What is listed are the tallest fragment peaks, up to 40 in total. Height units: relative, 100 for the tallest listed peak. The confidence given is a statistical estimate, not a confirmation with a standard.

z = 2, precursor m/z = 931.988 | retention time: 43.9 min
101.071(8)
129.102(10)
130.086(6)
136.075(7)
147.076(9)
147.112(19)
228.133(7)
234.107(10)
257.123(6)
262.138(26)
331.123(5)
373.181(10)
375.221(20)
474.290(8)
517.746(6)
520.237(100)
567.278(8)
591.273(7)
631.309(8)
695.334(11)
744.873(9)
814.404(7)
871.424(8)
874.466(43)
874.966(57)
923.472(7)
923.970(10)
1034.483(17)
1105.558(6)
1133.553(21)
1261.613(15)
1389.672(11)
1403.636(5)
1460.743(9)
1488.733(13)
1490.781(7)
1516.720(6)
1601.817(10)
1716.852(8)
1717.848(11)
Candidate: DTRPTSGVGYVQQVIDK
Confidence in the match: 0.99
Other contenders: none close
Theoretical neutral mass: 1861.9534 Da | Matched intensity: 75% | Cleavages seen: 11 of 16 | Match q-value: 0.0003 | From protein: 2,3-bisphosphoglycerate-independent phosphoglycerate mutase (LOC116302246, A0A6P8IKM3) | Location: 158-174 | Measured neutral mass: 1861.961 Da | Order not fixed by the main ion series: T2-R3, P4-V8
Identified fragments: 101.071 = imm(Q), 129.102 = y1-H2O, 130.086 = y1-NH3, 136.075 = imm(Y), 147.112 = y1, 228.133 = internal-VQ, 257.123 = internal-QQ, 262.138 = y2, 373.181 = b3, 375.221 = y3, 474.290 = y4, 517.746 = b10²⁺, 567.278 = b11²⁺, 631.309 = b12²⁺, 695.334 = b13²⁺, 744.873 = b14²⁺, 814.404 = b8, 871.424 = b9, 874.466 = y16²⁺, 874.966 = y16²⁺ 13C, 923.472 = parent-NH3²⁺, 923.970 = parent-NH3²⁺ 13C, 1034.483 = b10, 1105.558 = a11, 1133.553 = b11, 1261.613 = b12, 1389.672 = b13, 1460.743 = a14, 1488.733 = b14, 1490.781 = y14, 1601.817 = b15, 1716.852 = b16, 1717.848 = b16 13C

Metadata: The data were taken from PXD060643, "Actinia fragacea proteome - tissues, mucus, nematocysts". Sample source (organism): Actinia fragacea. The sample: extract: SDT buffer protein extract, trypsin digest. The peptides result from digestion with trypsin. Instrument | Q Exactive HF.